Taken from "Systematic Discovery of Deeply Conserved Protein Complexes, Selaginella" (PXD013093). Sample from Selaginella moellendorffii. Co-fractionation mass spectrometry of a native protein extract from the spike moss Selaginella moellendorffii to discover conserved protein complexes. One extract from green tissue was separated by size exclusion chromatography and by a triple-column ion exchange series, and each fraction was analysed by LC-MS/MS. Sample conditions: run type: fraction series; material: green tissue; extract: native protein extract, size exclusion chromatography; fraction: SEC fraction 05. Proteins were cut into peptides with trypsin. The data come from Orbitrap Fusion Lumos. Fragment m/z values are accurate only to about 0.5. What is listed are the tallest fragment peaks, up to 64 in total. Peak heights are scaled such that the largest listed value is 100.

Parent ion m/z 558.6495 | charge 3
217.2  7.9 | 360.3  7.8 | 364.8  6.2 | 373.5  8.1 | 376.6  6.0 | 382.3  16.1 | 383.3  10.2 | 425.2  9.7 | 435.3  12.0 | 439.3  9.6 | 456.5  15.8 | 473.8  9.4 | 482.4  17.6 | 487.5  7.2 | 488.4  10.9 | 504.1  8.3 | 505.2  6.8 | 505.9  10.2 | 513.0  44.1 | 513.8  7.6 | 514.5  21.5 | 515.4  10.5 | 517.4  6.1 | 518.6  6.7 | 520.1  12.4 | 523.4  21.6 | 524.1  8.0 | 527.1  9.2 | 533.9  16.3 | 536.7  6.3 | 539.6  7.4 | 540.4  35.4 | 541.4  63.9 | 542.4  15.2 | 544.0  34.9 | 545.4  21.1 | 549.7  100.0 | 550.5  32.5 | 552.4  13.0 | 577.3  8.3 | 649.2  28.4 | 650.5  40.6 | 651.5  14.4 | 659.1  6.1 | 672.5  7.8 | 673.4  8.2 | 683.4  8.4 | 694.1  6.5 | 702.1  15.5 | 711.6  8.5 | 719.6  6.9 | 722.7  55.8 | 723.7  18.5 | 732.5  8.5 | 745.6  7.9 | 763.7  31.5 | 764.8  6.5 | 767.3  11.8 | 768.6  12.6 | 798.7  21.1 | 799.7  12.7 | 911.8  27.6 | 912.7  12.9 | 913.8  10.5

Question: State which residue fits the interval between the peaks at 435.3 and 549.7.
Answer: The spacing of 114.4 matches asparagine (N), whose residue mass is 114.0.

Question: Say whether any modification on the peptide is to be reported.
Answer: Yep: oxidation on M3.

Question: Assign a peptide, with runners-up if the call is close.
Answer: VIM(+15.99)PLEVLLTNYPR
Certainty: 99%

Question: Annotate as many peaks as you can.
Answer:
435.3  y3
456.5  b8++
504.1  b9-H2O++
513.0  b9++
549.7  y4
550.5  y4 isotope
650.5  y5
651.5  y5 isotope
702.1  b12++
722.7  y12-H2O++
745.6  y6-H2O
763.7  y6
764.8  y6 isotope
798.7  b7
799.7  b7 isotope
911.8  b8
912.7  b8 isotope

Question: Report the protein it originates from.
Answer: Uncharacterized protein (SELMODRAFT_81986, D8QZK9), residues 292 to 305 (not unique: other genes encoding it, 1).

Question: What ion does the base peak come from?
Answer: That's y4 at m/z 549.7, in other words the last 4 residues (NYPR), charge 1+.